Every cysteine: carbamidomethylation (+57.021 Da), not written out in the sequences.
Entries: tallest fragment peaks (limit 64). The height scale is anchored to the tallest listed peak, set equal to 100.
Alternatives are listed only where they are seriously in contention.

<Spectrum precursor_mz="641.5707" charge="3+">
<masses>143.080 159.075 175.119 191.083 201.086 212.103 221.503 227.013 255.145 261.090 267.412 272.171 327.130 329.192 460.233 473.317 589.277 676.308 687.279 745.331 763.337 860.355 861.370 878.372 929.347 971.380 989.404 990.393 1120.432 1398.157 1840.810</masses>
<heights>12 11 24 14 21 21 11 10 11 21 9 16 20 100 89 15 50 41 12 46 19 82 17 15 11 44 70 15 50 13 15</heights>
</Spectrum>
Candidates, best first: {"ASAEGASMMEDS(ph)SEMGPR": 0.95}
Mods: phosphorylation on S12
Elemental formula: C70H116N21O34PS3
Matched intensity: 77%
Measured neutral mass: 1921.690 Da
Matched peaks: {"159.08": "b2", "175.12": "y1", "201.09": "internal AE", "212.10": "b3-H2O", "255.15": "y2-NH3", "261.09": "internal ME", "272.17": "y2", "329.19": "y3", "460.23": "y4", "589.28": "y5", "676.31": "y6", "687.28": "b8-H2O", "745.33": "y7-H3PO4", "860.36": "y8-H3PO4", "861.37": "y8-H3PO4 13C", "989.40": "y9-H3PO4", "990.39": "y9-H3PO4 13C", "1120.43": "y10-H3PO4"}

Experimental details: The analysed material came from Xenopus tropicalis. Note that the instrument was LTQ Orbitrap Elite.